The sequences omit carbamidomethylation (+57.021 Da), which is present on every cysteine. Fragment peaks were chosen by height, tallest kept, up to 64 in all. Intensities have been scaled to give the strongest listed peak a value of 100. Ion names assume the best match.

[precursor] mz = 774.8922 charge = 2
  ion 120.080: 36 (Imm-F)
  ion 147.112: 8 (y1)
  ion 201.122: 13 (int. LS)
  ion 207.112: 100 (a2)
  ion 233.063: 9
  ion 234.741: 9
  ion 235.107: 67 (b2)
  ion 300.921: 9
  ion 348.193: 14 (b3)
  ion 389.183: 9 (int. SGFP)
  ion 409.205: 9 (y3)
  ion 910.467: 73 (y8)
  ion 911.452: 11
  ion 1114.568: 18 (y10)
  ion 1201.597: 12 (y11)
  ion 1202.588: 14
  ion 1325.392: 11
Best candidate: SFLSGFPSFGLFDK
Estimated probability: 90%
Mods: none | Molecular formula: C76H105N15O20 | Theoretical neutral mass: 1547.7660 Da | Error: +2.5 ppm | Intensity explained: 85% | Backbone bonds with an ion: 6 of 13 | Protein's organism: Toxoplasma gondii | Neutral mass: 1547.770 Da

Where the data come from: Sample origin: Toxoplasma gondii GT1. The proteins had been digested by trypsin. Instrument for these spectra: Q Exactive Plus.